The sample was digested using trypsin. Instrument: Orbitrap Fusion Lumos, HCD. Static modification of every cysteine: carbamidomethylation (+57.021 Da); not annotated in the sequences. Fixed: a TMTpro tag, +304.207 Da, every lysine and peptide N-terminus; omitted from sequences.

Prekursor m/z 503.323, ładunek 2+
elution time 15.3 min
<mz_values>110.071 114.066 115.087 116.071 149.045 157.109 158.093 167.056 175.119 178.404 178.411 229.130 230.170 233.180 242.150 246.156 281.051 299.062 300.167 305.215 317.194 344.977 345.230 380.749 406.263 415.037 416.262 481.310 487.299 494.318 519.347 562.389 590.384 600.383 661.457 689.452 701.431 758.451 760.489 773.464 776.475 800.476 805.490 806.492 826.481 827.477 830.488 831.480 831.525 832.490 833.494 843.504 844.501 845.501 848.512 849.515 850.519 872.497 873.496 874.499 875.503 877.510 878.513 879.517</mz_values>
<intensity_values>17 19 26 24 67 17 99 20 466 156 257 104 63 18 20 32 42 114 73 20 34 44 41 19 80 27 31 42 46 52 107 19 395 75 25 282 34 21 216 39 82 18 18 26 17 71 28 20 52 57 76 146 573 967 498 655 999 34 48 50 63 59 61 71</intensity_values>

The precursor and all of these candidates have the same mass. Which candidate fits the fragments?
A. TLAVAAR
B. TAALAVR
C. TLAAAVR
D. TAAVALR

A, that is, TLAVAAR.

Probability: 99%
Assigned peaks: 175.119 y1 | 246.156 y2 | 317.194 y3 | 416.262 y4 | 487.299 y5 | 600.383 y6 | 406.263 b1 | 519.347 b2 | 590.384 b3 | 689.452 b4 | 760.489 b5 | 831.525 b6 | 157.109 y1-H2O | 158.093 y1-NH3 | 229.130 y2-NH3 | 300.167 y3-NH3 | 562.389 a3 | 661.457 a4 | 494.318 prec-H2O(2+) | 242.150 internal AVA | 305.215 whole tag